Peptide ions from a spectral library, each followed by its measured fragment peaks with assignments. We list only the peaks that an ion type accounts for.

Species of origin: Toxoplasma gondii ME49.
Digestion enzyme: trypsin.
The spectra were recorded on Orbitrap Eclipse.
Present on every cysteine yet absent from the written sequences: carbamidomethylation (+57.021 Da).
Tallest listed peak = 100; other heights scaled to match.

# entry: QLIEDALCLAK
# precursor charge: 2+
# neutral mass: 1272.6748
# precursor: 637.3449
129.102 : 20 "y(1)-H2O"
147.113 : 15 "y(1)"
214.155 : 50 "a(2)"
218.150 : 19 "y(2)"
224.140 : 25 "b(2)-H2O"
242.150 : 28 "b(2)"
331.235 : 14 "y(3)"
337.224 : 11 "b(3)-H2O"
338.207 : 13 "b(3)-NH3"
355.234 : 10 "b(3)"
491.265 : 34 "y(4)"
604.349 : 14 "y(5)"
628.342 : 98 "prec-H2O++"
675.388 : 35 "y(6)"
765.420 : 14 "b(7)-H2O"
790.414 : 58 "y(7)"
901.448 : 16 "y(8)-H2O"
919.457 : 100 "y(8)"
925.453 : 9 "b(8)-H2O"
1032.545 : 84 "y(9)"
$$$$
Posterior probability: 99%

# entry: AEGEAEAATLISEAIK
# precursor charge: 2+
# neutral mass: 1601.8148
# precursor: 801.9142
102.055 : 7 "immonium E"
147.113 : 9 "y(1)"
173.092 : 33 "a(2)"
187.071 : 24 "int EG"
201.087 : 53 "b(2)"
258.109 : 44 "b(3)"
272.123 : 11 "int AEA"
298.104 : 9 "int EGE-H2O"
316.115 : 10 "int EGE"
331.234 : 9 "y(3)"
359.155 : 11 "a(4)"
369.141 : 21 "b(4)-H2O"
387.152 : 25 "b(4)"
440.179 : 10 "b(5)-H2O"
458.191 : 8 "b(5)"
460.277 : 10 "y(4)"
547.310 : 38 "y(5)"
587.234 : 8 "b(6)"
658.269 : 8 "b(7)"
660.394 : 32 "y(6)"
773.477 : 25 "y(7)"
874.527 : 64 "y(8)"
945.563 : 79 "y(9)"
1016.600 : 100 "y(10)"
1127.633 : 7 "y(11)-H2O"
1145.644 : 65 "y(11)"
1216.681 : 75 "y(12)"
1345.731 : 6 "y(13)"
1402.746 : 29 "y(14)"
$$$$
Posterior probability: 99%

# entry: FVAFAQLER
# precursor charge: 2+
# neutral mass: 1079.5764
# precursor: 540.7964
86.096 : 5 "immonium L/I"
120.081 : 43 "immonium F"
175.119 : 6 "y(1)"
191.118 : 4 "int AF-CO"
219.112 : 3 "int AF"
219.149 : 51 "a(2)"
247.144 : 21 "b(2)"
290.151 : 1 "int AFA"
304.162 : 2 "y(2)"
318.182 : 7 "b(3)"
382.209 : 2 "y(6)++"
400.221 : 1 "y(3)-NH3"
417.245 : 3 "y(3)"
418.209 : 1 "int AFAQ"
527.294 : 1 "y(4)-H2O"
528.273 : 1 "y(4)-NH3"
545.305 : 7 "y(4)"
599.317 : 1 "y(5)-NH3"
616.342 : 22 "y(5)"
763.410 : 26 "y(6)"
817.421 : 2 "y(7)-NH3"
834.447 : 100 "y(7)"
933.516 : 7 "y(8)"
$$$$
Posterior probability: 99%

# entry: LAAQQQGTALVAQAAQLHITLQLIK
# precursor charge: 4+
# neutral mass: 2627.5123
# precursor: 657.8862
147.112 : 10 "y(1)"
157.133 : 13 "a(2)"
185.128 : 16 "b(2)"
200.103 : 18 "int AQ"
260.198 : 8 "y(2)"
271.140 : 12 "int AAQ"
384.225 : 8 "b(4)"
639.401 : 18 "y(11)++"
674.921 : 35 "y(12)++"
715.471 : 16 "y(6)"
729.942 : 12 "y(13)-H2O++"
730.440 : 33 "y(13)-NH3++"
738.949 : 22 "y(13)++"
774.468 : 100 "y(14)++"
780.405 : 19 "b(8)-H2O"
798.412 : 11 "b(8)"
824.002 : 38 "y(15)++"
828.556 : 15 "y(7)"
851.439 : 23 "b(9)-H2O"
852.431 : 16 "b(9)-NH3"
869.447 : 46 "b(9)"
880.543 : 8 "y(16)++"
881.041 : 11 "y(16)++ M+1"
964.524 : 8 "b(10)-H2O"
965.607 : 25 "y(8)"
982.531 : 24 "b(10)"
1078.702 : 13 "y(9)"
1206.750 : 9 "y(10)"
1277.799 : 10 "y(11)"
1348.826 : 8 "y(12)"
$$$$
Posterior probability: 99%

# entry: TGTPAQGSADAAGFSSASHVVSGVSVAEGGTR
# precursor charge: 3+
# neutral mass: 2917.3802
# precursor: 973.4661
141.102 : 11 "int PA-CO"
169.097 : 12 "int PA"
260.123 : 12 "b(3)"
297.155 : 31 "int PAQ"
390.209 : 19 "y(4)"
538.261 : 14 "b(6)-H2O"
590.290 : 15 "y(6)"
776.390 : 32 "y(8)"
887.097 : 36 "y(29)+++"
887.430 : 80 "y(29)+++ M+1"
932.479 : 28 "y(10)"
945.970 : 19 "y(20)++"
946.470 : 30 "y(20)++ M+1"
981.490 : 21 "y(21)++"
1017.006 : 22 "y(22)++"
1017.507 : 34 "y(22)++ M+1"
1019.512 : 72 "y(11)"
1074.517 : 15 "y(23)++"
1075.020 : 22 "y(23)++ M+1"
1110.032 : 14 "y(24)++"
1110.535 : 26 "y(24)++ M+1"
1118.580 : 100 "y(12)"
1153.551 : 17 "y(25)++"
1154.057 : 26 "y(25)++ M+1"
1173.555 : 17 "y(26)-NH3++"
1182.068 : 48 "y(26)++"
1182.564 : 87 "y(26)++ M+1"
1217.647 : 36 "y(13)"
1237.588 : 25 "y(27)-NH3++"
1246.087 : 14 "y(27)++"
1246.589 : 28 "y(27)++ M+1"
1354.708 : 18 "y(14)"
1441.744 : 16 "y(15)"
$$$$
Posterior probability: 99%

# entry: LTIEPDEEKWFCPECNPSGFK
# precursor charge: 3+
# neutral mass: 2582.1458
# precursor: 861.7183
120.081 : 26 "immonium F"
129.102 : 21 "y(1)-H2O"
187.144 : 40 "a(2)"
197.129 : 15 "b(2)-H2O"
215.139 : 55 "b(2)"
243.134 : 28 "int IE"
310.213 : 30 "b(3)-H2O"
342.133 : 16 "int EPD"
351.205 : 16 "y(3)"
471.173 : 25 "int EPDE"
535.289 : 48 "y(5)"
599.271 : 14 "int PDEEK"
785.349 : 14 "int PDEEKW"
809.359 : 16 "y(7)"
828.868 : 18 "y(13)++"
1035.462 : 100 "y(9)"
1063.951 : 97 "y(17)++"
1119.475 : 29 "y(18)-H2O++"
1128.491 : 14 "y(18)++"
1195.486 : 46 "y(10)"
1342.562 : 39 "y(11)"
1528.634 : 37 "y(12)"
$$$$
Posterior probability: 90%